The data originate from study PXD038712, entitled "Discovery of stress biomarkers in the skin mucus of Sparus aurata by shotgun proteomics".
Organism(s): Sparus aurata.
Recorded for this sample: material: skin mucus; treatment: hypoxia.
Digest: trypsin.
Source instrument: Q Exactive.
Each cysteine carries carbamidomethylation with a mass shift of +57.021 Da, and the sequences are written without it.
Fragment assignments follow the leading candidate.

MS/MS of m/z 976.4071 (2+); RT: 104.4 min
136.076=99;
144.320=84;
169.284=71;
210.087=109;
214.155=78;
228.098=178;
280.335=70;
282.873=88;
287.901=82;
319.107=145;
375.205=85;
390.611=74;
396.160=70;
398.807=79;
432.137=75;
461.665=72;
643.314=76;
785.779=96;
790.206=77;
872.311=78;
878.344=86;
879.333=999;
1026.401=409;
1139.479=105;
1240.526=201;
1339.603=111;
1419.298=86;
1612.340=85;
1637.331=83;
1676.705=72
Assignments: 136.08 imm. Y, 319.11 b3, 396.16 int. TMY, 432.14 b4-H2O, 879.33 y7, 1026.40 y8, 1139.48 y9, 1240.53 y10, 1339.60 y11
Top hit: GCTMYVTLFPCN[Deamidated]ECAK - very likely
Modifications: deamidation on N12
Elemental formula: C82H126N20O27S4
Theoretical neutral mass: 1950.7984 Da
Share of listed intensity explained: 55%
Order not shown by the fragments: G1-T3, M4-Y5, P10-K16